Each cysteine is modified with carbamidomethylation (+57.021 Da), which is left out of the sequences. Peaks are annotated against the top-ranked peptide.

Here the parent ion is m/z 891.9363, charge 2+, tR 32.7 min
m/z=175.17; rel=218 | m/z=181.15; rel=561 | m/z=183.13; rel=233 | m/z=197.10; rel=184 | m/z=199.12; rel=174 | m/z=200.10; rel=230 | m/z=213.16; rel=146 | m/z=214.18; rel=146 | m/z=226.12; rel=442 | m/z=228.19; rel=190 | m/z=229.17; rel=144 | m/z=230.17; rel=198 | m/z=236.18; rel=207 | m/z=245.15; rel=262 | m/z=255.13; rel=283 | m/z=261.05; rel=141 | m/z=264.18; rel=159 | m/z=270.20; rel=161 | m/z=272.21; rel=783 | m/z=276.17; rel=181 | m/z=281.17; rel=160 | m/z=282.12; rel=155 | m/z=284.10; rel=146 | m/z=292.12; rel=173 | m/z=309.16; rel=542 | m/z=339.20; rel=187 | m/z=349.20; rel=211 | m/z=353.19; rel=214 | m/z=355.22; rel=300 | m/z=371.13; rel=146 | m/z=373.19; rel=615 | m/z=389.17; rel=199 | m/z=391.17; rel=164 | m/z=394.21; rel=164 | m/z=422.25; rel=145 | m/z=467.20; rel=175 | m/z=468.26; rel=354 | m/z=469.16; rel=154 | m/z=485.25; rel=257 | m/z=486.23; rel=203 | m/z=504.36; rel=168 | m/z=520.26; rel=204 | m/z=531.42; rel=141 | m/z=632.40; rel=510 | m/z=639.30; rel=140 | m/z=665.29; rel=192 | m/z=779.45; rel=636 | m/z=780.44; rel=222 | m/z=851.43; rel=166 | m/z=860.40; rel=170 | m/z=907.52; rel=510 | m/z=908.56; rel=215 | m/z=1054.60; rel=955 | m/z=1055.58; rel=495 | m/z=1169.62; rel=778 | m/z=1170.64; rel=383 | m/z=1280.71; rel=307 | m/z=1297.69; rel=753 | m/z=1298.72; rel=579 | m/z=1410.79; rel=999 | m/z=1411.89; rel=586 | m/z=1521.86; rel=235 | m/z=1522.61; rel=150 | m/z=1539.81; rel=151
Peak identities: y1 (175.17) | b2 (245.15) | y2-NH3 (255.13) | y2 (272.21) | y3-H2O (353.19) | b3-H2O (355.22) | b3 (373.19) | b4-H2O (468.26) | y4 (485.25) | b4 (486.23) | y5 (632.40) | y6 (779.45) | y6 M+1 (780.44) | y7 (907.52) | y7 M+1 (908.56) | y8 (1054.60) | y8 M+1 (1055.58) | y9 (1169.62) | y9 M+1 (1170.64) | b10-H2O or y10-NH3 (1280.71) | y10 (1297.69) | y11 (1410.79) | y11 M+1 (1411.89) | y12-NH3 (1521.86)
Assignment: M(+15.99)PQLQDFQFFNVPR, 0.99
PTMs: oxidation on M1
Elemental formula: C82H119N21O22S
Source protein: Chromatin-remodelling complex ATPase ISWI2 (CHLRE_12g508150v5, Q4JLR9)
Position in protein: 768-781
Neutral mass: 1781.858 Da

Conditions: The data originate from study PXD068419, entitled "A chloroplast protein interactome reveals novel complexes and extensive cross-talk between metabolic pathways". Sample source (organism): Chlamydomonas reinhardtii. Recorded for this sample: material: cells; genotype: expressing Venus-3xFLAG-tagged chloroplast protein; treatment: anti-FLAG affinity purification; medium: TP medium, air bubbling, 150 umol photons m-2 s-1 light; extract: FLAG pull-down eluate, in-gel tryptic digest. Protein digestion was performed with trypsin. Instrument used: Orbitrap Fusion Lumos. Low-resolution MS/MS; allow 0.5 m/z on fragment masses.